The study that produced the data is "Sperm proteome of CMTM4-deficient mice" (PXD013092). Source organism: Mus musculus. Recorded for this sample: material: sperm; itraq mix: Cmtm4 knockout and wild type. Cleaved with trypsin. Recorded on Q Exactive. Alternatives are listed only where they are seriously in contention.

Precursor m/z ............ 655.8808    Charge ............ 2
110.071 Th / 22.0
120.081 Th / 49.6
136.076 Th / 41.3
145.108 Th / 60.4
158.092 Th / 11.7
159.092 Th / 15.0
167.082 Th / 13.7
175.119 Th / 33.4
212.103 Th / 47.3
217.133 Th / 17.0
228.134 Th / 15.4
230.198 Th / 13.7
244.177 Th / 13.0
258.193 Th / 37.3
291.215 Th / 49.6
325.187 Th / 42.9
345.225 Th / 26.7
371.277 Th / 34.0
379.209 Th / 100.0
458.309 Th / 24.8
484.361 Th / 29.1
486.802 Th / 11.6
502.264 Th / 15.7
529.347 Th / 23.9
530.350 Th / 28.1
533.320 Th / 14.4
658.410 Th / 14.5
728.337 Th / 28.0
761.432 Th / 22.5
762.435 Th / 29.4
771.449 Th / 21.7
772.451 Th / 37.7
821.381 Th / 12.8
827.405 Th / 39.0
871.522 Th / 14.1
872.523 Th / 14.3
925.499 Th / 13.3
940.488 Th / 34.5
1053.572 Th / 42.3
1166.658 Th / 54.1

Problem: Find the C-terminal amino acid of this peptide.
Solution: R, arginine.

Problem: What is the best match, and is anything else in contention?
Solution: (itraq4)-LLLVSFDGFR
Estimated probability: 99%
Other contenders: -

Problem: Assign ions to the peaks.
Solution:
ion	m/z
y1	175.12
y3	379.21
y6	728.34
y7	827.41
y8	940.49
y9	1053.57
b1	258.19
b2	371.28
b3	484.36
y1-NH3	158.09
a1	230.20
F immonium	120.08
intact tag	145.11

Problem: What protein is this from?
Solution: Bis(5'-adenosyl)-triphosphatase enpp4 (Enpp4, Q8BTJ4), residues 31 to 40 (shared; other genes: 1).

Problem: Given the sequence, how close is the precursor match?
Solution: From the calculated m/z, 655.8831, an error of -3.5 ppm follows.

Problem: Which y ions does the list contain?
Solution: y1, y3, y6, y7, y8 and y9.